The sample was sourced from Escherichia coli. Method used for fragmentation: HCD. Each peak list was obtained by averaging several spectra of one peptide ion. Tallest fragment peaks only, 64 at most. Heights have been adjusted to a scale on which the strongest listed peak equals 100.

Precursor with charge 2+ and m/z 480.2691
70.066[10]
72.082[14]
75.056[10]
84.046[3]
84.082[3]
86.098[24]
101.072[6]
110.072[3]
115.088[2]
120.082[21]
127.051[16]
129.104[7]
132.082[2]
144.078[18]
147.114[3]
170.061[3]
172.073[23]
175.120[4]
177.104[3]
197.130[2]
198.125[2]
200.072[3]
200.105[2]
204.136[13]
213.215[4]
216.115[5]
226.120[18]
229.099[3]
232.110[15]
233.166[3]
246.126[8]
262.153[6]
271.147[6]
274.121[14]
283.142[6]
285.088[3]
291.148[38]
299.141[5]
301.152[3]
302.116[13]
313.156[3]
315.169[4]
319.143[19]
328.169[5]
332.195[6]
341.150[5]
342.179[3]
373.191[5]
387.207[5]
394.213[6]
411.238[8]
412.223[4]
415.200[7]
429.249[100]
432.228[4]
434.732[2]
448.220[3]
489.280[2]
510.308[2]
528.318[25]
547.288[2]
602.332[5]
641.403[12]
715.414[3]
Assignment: [Carbamidomethyl]-NFLVPQGK, 99%
Elemental formula: C44H70N12O12
Calculated mass: 958.5236 Da
Intensity explained: 70%
From protein: Large ribosomal subunit protein bL9 (rplI, P0A7R1)
Protein positions: 28-35
Protein's organism: Escherichia coli
Order not fixed by the main ion series: none
Matched peaks: 429.25: y4 | 291.15: a2 | 528.32: y5 | 86.10: imm. L/I | 172.07: b1 | 120.08: imm. F | 319.14: b2 | 226.12: int. PQ | 144.08: a1 | 72.08: imm. V | 204.14: y2 | 302.12: b2-NH3 | 641.40: y6 | 70.07: imm. P | 411.24: y4-H2O | 415.20: b3-NH3 | 129.10: y1-H2O | 101.07: imm. Q | 283.14: int. PQG | 332.20: y3 | 315.17: y3-NH3 | 412.22: y4-NH3 | 432.23: b3 | 147.11: y1 | 84.08: imm. K-NH3 | 84.05: imm. Q-NH3 | 198.13: int. PQ-CO | 197.13: int. VP